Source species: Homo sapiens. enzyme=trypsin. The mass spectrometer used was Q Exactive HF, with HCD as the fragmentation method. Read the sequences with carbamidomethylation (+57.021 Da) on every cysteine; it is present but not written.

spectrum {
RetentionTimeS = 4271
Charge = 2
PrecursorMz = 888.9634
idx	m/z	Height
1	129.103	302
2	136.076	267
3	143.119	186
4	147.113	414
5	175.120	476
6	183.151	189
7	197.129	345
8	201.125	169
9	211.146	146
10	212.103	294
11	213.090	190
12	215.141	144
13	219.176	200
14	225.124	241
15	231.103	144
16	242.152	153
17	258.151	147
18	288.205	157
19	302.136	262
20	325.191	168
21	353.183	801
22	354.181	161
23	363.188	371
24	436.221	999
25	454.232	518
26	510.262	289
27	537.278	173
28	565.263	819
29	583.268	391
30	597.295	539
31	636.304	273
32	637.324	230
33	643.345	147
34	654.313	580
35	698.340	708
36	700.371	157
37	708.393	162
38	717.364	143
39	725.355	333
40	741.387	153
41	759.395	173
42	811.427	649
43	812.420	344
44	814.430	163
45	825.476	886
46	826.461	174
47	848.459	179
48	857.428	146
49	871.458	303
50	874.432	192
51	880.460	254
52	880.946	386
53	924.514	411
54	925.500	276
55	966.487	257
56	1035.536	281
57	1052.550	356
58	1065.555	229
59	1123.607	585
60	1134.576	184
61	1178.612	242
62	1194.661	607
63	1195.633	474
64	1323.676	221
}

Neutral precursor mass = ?
Neutral mass = 2 × (m/z − 1.00728) = 1775.912 Da.

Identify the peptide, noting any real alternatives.
(pyro)-QIQTEAAQLLTSFSEK, probability 99%

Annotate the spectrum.
147.113 y1, 363.188 y3, 510.262 y4, 597.295 y5, 698.340 y6, 811.427 y7, 924.514 y8, 1052.550 y9, 1123.607 y10, 1194.661 y11, 1323.676 y12, 225.124 b2, 353.183 b3, 454.232 b4, 583.268 b5, 654.313 b6, 725.355 b7, 966.487 b9, 129.103 y1-H2O, 258.151 y2-H2O, 1035.536 y9-NH3, 436.221 b4-H2O, 565.263 b5-H2O, 636.304 b6-H2O, 197.129 a2, 325.191 a3, 880.460 prec-NH3 2+, 215.141 internal LT, 242.152 internal IQ, 302.136 internal TEA

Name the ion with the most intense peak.
mz=436.221; ion=b4-H2O; description=the first 4 residues (QIQT), charge 1+ after loss of water

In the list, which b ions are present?
b2, b3, b4, b5, b6, b7 and b9.

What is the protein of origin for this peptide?
Regulator of microtubule dynamics protein 1 (RMDN1, Q96DB5), residues 298 to 313.

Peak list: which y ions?
y1, y3, y4, y5, y6, y7, y8, y9, y10, y11 and y12.